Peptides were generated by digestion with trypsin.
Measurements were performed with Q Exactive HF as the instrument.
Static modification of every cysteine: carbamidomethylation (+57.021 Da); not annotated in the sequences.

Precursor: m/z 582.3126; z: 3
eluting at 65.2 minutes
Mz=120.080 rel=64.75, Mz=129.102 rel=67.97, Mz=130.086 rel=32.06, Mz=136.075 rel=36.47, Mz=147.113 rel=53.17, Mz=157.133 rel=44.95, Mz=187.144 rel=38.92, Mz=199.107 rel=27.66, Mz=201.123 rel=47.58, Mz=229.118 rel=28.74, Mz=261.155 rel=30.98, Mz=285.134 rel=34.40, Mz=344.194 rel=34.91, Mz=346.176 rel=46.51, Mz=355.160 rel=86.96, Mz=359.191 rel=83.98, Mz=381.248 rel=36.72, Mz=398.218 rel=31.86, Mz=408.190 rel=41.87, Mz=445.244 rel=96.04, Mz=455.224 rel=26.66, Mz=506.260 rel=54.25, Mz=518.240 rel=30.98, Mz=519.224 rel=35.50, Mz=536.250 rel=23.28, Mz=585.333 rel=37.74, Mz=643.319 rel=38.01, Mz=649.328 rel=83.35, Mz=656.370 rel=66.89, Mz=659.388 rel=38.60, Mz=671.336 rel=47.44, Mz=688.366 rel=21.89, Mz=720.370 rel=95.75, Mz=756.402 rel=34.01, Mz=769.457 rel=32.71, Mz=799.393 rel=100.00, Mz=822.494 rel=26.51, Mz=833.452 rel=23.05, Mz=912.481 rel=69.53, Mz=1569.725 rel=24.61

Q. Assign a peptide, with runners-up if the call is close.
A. {"TPFVPEQILAIQM(ox)NK": "99%"}

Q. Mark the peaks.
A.
immonium F 120.08
y1-H2O 129.10
y1-NH3 130.09
y1 147.11
b2 199.11
y2 261.16
y3-CH4SO 344.19
b3 346.18
int(PEQ) 355.16
y3 408.19
b4 445.24
y4-H2O 518.24
y4-NH3 519.22
y4 536.25
y5-CH4SO 585.33
y5 649.33
y6-CH4SO 656.37
b6 671.34
y6 720.37
y7-CH4SO 769.46
b7 799.39
y7 833.45
b8 912.48

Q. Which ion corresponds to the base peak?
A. The signal at m/z 799.393 corresponds to b7, namely the first 7 residues (TPFVPEQ), charge 1+.

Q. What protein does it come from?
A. Heat shock protein 70 (Hsp70)-4, putative (C4QFX9), residues 112 to 126; number of other genes with the same peptide: 1.

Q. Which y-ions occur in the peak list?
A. y1, y2, y3, y4, y5, y6 and y7.